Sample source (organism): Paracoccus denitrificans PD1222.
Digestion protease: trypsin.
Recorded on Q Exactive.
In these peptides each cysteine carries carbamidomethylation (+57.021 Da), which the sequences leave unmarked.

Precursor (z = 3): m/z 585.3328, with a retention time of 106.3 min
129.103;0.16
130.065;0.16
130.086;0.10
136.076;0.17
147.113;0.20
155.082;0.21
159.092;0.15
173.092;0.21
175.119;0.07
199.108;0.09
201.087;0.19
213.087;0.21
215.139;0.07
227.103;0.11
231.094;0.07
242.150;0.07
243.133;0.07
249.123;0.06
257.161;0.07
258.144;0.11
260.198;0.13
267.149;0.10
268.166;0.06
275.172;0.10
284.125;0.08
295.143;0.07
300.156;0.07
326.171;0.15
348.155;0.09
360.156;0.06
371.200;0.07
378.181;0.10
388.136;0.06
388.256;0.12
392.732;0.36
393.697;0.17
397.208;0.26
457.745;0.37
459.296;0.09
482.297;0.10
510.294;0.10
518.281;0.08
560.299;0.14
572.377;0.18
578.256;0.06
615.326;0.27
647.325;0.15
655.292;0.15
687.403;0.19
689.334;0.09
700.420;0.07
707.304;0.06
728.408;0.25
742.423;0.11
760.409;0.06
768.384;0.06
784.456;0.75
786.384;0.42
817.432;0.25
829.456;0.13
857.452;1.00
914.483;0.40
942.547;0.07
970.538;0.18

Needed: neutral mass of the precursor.
Mass (neutral) 1752.977 Da, computed as (m/z − 1.00728) × 3.

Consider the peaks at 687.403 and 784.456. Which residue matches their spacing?
The spacing comes out at 97.053. That corresponds to proline (P), residue mass 97.053.

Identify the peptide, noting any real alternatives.
DVRPFIELPDLALQK (very strong)

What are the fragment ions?
129.103: y1-H2O+, 130.086: y1-NH3+, 147.113: y1+, 257.161: y2-H2O+, 258.144: y2-NH3+, 275.172: y2+, 300.156: internal DLA, 326.171: internal LPD, 371.200: b3+, 388.256: y3+, 392.732: y7++, 397.208: internal PDLA, 459.296: y4+, 510.294: internal PDLAL, 572.377: y5+, 615.326: b5+, 687.403: y6+, 700.420: a6+, 728.408: b6+, 784.456: y7+, 829.456: a7+, 857.452: b7+, 942.547: a8+, 970.538: b8+
Looks chimeric with: AEFFTELPGIEEEIK/3 at m/z 584.63, with 201.087: b2+, 260.198: y2+, 348.155: b3+, 518.281: y4+, 647.325: y5+, 760.409: y6+, 817.432: y7+, 914.483: y8+